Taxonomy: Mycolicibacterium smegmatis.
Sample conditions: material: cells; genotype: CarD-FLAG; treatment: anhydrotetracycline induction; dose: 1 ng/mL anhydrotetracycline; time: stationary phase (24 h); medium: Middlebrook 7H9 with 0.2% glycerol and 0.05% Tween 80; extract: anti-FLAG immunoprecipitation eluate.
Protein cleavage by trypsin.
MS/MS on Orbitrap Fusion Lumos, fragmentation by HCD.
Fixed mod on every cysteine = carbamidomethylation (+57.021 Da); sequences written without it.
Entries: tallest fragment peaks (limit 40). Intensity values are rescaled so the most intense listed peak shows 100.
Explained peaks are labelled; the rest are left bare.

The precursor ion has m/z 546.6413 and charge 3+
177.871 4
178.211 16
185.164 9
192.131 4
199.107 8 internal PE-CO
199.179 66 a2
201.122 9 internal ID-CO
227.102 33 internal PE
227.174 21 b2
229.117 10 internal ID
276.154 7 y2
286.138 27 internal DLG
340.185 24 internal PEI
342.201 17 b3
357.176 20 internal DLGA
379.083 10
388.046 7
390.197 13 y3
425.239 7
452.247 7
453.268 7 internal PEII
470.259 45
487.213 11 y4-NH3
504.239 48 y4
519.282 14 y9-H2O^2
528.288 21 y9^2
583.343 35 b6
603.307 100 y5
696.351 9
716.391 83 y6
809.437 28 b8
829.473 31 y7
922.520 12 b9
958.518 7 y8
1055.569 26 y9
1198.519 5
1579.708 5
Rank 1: LIDLGAPEIIVNNEK
Conf.: 99%
Calculated mass: 1636.9036 Da; Intensity explained: 84%; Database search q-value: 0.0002; Protein: DNA-directed RNA polymerase subunit beta' (rpoC, A0QS66); Protein's organism: Mycolicibacterium smegmatis; Measured neutral mass: 1636.902 Da; Residues the ladder does not order: L4-A6, E14-K15